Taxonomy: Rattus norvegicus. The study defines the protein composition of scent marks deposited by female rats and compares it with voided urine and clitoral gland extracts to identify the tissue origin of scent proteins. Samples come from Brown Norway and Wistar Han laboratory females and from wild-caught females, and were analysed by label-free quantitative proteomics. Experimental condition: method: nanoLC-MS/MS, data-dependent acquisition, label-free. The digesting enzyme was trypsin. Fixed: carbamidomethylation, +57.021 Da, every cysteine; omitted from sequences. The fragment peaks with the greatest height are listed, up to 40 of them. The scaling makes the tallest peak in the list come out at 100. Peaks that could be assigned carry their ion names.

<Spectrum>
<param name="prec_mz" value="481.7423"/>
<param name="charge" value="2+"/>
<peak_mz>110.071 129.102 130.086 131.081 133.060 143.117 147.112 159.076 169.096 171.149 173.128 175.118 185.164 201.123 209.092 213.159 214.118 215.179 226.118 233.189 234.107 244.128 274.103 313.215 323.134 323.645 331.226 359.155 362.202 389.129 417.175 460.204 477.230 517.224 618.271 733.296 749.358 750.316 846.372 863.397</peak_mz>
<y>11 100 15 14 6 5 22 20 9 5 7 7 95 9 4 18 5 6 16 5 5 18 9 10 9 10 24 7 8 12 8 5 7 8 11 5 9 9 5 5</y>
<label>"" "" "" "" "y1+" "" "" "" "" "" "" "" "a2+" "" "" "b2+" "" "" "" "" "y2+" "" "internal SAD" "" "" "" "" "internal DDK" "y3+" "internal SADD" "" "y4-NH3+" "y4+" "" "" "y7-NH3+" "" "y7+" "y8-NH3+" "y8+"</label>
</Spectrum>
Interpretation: VLSADDKTN, 0.99
Formula: C39H67N11O17
Matched intensity: 35%
Order not fixed by the main ion series: S3-D5